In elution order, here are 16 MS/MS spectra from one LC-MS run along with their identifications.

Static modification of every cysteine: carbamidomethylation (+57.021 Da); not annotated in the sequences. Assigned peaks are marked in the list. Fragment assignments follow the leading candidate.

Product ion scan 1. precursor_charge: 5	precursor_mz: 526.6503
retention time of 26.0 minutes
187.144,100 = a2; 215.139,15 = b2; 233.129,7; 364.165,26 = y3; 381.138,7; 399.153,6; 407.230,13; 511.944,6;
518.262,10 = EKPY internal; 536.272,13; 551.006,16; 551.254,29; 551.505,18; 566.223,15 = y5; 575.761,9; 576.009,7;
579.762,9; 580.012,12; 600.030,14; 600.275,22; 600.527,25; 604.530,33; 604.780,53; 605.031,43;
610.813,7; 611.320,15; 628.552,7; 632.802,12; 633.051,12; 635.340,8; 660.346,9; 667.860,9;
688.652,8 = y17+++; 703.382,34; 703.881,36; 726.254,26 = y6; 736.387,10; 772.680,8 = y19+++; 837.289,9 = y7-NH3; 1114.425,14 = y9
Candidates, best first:
- TLVDHQRIHTGEKPYQCSDCGK - highly likely
Modifications: only the fixed ones
Cleavages seen: 7 of 21

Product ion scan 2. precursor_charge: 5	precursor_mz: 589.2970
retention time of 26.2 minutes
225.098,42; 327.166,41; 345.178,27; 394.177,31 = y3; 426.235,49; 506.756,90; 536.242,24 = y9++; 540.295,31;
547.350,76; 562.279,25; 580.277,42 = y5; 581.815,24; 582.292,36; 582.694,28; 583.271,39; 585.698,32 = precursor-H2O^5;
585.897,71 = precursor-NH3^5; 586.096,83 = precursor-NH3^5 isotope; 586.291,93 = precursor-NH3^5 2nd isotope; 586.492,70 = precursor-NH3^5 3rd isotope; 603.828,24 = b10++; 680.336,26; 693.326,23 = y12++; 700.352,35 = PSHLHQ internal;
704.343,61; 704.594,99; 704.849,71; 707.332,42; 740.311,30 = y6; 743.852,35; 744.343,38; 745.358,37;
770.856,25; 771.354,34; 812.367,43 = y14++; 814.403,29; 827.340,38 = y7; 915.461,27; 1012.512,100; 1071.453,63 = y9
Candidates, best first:
- KPSHLHQHQIIHTGEKPFSCSVCSK - highly likely
Modifications: only the fixed ones
Cleavages seen: 8 of 24

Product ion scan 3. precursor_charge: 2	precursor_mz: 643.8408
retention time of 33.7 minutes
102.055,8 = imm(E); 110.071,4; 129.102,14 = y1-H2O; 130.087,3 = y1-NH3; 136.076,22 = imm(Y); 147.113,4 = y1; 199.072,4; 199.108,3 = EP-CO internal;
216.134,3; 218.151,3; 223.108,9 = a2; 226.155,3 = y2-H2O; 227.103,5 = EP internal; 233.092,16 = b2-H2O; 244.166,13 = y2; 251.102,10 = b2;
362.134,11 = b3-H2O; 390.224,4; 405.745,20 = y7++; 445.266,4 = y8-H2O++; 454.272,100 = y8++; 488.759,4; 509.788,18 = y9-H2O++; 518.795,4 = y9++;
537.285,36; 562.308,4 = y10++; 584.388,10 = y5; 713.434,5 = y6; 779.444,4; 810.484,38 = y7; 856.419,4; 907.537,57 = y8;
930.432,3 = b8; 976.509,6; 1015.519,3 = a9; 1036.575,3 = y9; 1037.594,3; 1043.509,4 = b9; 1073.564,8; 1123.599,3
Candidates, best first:
- YSEPPEARIPK - almost certain
Modifications: none
Cleavages seen: 9 of 10

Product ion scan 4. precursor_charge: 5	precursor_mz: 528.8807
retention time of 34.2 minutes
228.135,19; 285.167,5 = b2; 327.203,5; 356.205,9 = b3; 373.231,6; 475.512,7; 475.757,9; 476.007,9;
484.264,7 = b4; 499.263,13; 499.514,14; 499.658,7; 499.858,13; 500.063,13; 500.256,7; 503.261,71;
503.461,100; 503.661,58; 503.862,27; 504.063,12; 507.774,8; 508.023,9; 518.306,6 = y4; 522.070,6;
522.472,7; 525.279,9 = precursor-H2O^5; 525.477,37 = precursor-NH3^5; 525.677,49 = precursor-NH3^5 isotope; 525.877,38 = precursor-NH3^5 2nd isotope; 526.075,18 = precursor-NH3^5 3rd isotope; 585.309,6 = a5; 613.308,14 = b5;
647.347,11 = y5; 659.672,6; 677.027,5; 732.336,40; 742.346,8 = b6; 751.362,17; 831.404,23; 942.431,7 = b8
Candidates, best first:
- RQAQEEAERLRRQVQDESQRK - highly likely
Modifications: none
Cleavages seen: 8 of 20

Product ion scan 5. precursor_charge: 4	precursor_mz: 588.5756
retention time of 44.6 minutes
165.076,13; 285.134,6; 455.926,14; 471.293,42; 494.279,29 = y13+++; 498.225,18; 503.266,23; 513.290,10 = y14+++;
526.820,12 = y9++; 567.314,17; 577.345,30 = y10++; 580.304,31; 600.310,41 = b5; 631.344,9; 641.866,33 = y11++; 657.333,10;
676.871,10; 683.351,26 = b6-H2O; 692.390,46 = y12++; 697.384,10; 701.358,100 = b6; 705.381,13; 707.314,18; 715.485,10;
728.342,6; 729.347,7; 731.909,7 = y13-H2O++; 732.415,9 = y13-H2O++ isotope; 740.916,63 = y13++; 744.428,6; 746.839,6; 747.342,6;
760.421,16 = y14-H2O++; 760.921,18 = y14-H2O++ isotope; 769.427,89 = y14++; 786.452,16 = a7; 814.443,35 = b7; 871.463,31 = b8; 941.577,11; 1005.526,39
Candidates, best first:
- (+43.01)-ARITDTIGPTETSIAPRQRPK - highly likely
Modifications: carbamylation on the N-terminus
Cleavages seen: 8 of 20

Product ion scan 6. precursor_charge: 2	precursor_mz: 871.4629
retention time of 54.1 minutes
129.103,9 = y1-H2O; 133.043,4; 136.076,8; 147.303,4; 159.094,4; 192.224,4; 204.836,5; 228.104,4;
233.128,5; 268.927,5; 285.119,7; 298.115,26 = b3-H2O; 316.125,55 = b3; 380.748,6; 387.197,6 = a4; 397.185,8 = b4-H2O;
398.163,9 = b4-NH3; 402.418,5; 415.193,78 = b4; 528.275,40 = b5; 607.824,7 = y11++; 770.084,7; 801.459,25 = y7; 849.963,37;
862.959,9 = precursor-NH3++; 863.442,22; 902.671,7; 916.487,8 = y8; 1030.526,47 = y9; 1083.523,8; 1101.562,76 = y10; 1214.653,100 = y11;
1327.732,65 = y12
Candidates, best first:
- (+43.01)-NTGVILANDANAERLK - highly likely
Modifications: carbamylation on the N-terminus
Cleavages seen: 7 of 15

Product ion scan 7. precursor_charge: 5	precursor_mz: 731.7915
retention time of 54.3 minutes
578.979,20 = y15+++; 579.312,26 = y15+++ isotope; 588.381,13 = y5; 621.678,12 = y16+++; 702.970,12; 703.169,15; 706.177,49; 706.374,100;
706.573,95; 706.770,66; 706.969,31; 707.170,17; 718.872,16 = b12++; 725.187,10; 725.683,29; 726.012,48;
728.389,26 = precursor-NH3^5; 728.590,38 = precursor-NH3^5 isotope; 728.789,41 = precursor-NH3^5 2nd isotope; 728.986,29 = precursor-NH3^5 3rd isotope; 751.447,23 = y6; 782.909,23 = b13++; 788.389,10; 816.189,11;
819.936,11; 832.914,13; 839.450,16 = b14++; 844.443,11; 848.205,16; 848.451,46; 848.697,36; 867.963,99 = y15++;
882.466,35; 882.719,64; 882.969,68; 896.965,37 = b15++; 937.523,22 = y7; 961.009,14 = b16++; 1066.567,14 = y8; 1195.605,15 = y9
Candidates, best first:
- KHELLNSTREDLQLDKPASGVKEEWYARITK - highly likely
Modifications: none
Cleavages seen: 10 of 30

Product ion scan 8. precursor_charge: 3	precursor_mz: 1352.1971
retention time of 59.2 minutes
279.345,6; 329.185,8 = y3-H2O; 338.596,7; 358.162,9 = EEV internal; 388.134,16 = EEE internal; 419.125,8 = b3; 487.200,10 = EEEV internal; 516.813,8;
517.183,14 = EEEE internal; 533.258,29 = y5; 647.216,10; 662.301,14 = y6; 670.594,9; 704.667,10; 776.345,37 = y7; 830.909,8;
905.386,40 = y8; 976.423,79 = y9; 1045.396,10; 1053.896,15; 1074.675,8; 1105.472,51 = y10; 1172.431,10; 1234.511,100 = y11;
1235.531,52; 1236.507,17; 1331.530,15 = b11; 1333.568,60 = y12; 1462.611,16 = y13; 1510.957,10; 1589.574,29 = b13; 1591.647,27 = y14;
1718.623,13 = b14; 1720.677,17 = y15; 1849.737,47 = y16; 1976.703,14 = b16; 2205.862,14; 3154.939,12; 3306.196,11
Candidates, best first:
- ECEKPQGDEEEEEEEEEVEEEEVEEAENEGEEAK with an M+1 precursor - highly likely
Modifications: only the fixed ones
Cleavages seen: 17 of 33

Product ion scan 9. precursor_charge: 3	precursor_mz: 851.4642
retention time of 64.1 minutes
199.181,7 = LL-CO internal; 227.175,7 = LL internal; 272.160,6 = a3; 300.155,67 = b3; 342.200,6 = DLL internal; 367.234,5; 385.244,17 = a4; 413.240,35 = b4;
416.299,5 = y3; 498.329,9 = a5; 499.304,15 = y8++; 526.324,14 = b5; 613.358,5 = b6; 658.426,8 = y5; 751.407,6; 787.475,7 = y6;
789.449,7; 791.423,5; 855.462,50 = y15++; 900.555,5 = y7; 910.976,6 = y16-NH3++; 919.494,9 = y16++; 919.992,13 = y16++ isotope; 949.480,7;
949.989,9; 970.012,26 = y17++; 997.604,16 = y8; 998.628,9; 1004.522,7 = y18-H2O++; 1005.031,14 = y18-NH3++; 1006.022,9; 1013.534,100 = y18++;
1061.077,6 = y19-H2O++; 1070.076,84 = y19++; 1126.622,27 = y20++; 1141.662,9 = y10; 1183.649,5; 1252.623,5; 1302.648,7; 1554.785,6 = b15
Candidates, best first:
- ADLLLSTQPGREEGSPLELERLK with an M+1 precursor - highly likely
Modifications: none
Cleavages seen: 12 of 22

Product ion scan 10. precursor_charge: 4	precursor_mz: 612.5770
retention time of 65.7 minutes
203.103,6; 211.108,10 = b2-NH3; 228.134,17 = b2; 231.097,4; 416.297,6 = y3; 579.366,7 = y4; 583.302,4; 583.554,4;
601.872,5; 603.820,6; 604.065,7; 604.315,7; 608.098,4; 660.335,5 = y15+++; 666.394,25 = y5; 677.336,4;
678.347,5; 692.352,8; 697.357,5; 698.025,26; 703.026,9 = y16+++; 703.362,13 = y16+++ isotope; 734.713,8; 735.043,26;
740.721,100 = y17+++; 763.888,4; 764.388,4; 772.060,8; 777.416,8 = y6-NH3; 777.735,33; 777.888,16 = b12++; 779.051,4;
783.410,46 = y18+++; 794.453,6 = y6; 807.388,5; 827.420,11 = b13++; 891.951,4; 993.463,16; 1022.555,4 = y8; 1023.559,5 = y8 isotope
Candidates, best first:
- VQLQEAERRWEEVQSYIRK - almost certain
Modifications: none
Cleavages seen: 10 of 18

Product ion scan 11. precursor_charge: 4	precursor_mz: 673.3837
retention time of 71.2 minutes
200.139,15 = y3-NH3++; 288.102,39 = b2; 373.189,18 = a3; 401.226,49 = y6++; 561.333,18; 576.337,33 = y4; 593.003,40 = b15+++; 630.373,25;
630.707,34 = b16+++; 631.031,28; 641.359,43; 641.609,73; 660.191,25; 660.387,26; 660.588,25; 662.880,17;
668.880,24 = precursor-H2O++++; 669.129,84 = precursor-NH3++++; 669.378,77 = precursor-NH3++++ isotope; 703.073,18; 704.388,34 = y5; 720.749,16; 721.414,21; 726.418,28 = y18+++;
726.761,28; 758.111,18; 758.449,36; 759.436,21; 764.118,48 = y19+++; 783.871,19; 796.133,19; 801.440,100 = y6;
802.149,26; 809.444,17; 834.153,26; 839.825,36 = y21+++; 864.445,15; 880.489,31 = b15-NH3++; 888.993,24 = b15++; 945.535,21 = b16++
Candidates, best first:
- (+42.01)-MNILAPVRRDRVLAELPQCLRK - highly likely
Modifications: acetylation on the N-terminus
Cleavages seen: 8 of 21

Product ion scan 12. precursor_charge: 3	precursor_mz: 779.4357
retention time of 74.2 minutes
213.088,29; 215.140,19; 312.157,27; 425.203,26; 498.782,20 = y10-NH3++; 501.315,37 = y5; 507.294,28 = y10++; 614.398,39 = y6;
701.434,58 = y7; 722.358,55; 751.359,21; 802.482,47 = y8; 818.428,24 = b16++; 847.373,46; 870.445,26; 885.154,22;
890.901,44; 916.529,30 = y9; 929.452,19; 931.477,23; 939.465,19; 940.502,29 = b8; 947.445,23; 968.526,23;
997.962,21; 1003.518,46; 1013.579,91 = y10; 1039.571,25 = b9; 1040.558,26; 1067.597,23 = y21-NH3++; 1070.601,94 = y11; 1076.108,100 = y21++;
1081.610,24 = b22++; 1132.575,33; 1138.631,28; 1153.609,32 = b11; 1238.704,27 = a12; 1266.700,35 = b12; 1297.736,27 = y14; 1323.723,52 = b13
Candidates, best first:
- ANPTTRLWVGGLGPNTSLAALAR - almost certain
Modifications: none
Cleavages seen: 12 of 22

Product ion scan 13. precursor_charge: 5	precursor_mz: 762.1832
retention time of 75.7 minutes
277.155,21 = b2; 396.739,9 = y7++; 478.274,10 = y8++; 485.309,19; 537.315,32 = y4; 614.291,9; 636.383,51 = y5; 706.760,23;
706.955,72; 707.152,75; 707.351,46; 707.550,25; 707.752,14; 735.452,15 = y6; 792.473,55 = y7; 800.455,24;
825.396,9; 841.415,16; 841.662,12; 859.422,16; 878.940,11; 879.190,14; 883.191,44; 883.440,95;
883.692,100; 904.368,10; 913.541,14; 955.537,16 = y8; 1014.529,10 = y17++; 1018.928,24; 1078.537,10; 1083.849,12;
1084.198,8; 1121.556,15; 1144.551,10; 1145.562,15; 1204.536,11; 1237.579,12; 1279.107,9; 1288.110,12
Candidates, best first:
- YLPALQGCRSVEEFQCLNRIEEGTYGVVYRAK with an M+1 precursor - highly likely
Modifications: only the fixed ones
Cleavages seen: 7 of 31

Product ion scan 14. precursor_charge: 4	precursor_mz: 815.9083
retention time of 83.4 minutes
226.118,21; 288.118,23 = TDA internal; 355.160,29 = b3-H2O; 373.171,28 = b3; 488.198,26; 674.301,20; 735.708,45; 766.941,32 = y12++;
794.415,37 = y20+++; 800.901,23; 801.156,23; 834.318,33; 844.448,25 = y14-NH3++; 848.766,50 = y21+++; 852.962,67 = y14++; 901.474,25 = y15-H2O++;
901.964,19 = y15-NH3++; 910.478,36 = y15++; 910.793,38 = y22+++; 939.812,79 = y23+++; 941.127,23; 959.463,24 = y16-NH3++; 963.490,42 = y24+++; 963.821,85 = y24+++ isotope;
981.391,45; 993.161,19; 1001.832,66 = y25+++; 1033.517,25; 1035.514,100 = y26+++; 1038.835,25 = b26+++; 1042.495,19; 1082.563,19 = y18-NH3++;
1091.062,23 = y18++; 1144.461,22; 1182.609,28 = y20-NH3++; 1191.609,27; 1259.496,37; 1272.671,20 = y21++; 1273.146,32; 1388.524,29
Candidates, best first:
- (+43.01)-LTDASWYTVVFDDGDERTLRRTSLCLK - highly likely
Modifications: carbamylation on the N-terminus
Cleavages seen: 12 of 26

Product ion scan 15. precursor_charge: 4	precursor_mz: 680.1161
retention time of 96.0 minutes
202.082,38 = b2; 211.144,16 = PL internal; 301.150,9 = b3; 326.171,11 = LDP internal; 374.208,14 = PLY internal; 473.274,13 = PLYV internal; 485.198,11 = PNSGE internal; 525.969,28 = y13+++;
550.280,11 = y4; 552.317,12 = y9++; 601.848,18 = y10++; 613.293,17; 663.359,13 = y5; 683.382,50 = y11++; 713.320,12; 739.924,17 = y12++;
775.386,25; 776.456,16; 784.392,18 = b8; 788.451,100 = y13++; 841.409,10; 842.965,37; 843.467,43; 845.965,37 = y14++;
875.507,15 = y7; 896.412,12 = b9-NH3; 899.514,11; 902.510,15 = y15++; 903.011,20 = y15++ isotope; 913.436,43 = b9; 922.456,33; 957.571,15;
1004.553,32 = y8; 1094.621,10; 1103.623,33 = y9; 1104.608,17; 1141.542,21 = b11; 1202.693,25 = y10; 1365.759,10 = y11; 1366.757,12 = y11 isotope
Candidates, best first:
- SNVKPNSGELDPLYVVEVLLRCSK with an M+1 precursor - highly likely
Modifications: only the fixed ones
Cleavages seen: 14 of 23

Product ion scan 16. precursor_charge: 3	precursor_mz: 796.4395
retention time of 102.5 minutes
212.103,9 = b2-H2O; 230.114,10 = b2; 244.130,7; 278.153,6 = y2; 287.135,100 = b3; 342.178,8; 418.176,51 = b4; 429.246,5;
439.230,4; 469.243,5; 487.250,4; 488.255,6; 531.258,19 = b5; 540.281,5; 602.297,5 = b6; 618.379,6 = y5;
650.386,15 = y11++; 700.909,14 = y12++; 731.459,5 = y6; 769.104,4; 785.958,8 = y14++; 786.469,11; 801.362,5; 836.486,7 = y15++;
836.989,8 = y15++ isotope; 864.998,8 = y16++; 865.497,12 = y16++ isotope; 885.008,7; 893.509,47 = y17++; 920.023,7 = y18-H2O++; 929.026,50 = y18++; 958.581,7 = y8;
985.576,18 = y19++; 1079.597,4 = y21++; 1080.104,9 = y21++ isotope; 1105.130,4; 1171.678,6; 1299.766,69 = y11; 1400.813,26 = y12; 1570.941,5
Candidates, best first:
- (+43.01)-SVGMIAGGTGITPMLQVIRAIMK - almost certain
Modifications: carbamylation on the N-terminus
Cleavages seen: 14 of 22

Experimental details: Sampled organism(s): Homo sapiens. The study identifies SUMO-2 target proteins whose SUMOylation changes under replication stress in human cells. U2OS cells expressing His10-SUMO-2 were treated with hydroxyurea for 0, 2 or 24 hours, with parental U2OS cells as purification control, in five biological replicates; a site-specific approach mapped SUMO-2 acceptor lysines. Sample details: strain: U2OS; treatment: untreated; time: 0 h; extract: His10-SUMO-2 conjugate purification (denaturing). Digestion protease: trypsin. Peptide fragmentation: HCD.